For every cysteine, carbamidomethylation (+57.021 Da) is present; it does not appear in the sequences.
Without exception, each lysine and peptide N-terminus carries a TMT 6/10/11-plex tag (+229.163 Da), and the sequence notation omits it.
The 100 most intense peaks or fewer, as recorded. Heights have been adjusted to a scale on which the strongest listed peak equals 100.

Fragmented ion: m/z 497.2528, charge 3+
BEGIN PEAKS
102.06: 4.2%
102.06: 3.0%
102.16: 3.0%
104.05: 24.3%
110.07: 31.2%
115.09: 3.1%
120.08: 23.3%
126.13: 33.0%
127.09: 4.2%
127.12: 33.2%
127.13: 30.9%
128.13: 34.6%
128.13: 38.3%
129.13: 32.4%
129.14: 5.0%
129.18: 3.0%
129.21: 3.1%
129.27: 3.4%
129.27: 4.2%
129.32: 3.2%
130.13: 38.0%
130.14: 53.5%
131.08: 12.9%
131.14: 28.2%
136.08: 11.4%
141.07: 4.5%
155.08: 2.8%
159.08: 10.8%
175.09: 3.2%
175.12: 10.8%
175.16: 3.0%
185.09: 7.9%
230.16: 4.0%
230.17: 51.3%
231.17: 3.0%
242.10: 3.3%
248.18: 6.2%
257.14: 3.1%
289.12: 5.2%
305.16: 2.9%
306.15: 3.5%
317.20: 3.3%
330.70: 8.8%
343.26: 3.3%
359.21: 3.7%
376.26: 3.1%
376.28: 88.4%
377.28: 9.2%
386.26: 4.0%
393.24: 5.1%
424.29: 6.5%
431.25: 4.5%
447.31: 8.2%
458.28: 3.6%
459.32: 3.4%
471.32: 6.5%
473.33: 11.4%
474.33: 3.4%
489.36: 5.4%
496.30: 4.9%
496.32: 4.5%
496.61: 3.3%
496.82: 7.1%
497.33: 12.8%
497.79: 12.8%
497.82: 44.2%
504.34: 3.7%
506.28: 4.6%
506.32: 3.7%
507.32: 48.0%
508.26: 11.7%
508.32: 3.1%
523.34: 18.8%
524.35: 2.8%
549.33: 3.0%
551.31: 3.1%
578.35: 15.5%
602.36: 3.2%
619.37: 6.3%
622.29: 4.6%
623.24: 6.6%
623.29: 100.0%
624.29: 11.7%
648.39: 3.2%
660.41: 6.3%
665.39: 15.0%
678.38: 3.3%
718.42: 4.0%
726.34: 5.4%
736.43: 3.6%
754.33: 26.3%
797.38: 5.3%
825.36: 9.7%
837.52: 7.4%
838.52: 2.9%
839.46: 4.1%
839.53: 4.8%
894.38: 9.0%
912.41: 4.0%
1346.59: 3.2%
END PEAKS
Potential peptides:
1. YDDMASAMK (firm)
Modified residues: only the fixed ones; Formula: C58[13C]8H106N12[15N]2O20S2; Calculated monoisotopic mass: 1488.7358 Da; Intensity explained: 65%; Bonds covered: 8 of 8; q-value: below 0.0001; Source protein: 14-3-3 protein eta (Ywhah, P68511); Location: 20-28; Species: Rattus norvegicus; Residues the ladder does not order: none
Assigned peaks: 623.29 b3, 376.28 y1, 130.14 reporter, 230.17 whole tag, 507.32 y2, 128.13 reporter, 130.13 reporter, 128.13 reporter, 127.12 reporter, 126.13 reporter, 129.13 reporter, 127.13 reporter, 131.14 reporter, 754.33 b4, 104.05 Imm-M, 578.35 y3, 665.39 y4, 131.08 AS-CO internal, 508.26 b2, 624.29 b3 iso1, 136.08 Imm-Y, 159.08 AS internal, 825.36 b5, 377.28 y1 iso1, 894.38 b6-H2O, 393.24 b1, 129.14 reporter, 141.07 AS-H2O internal, 508.32 y2 iso1, 231.17 whole tag iso1

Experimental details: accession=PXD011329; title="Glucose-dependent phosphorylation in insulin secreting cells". Species: Rattus norvegicus. Experimental condition: strain: INS-1E; material: cell lysate; medium: Krebs-Ringer bicarbonate HEPES buffer; multiplexed conditions: high glucose 16.7 mM and low glucose 2.5 mM at 5, 30 and 60 min. Enzyme: trypsin. Spectrometer: LTQ Orbitrap Elite.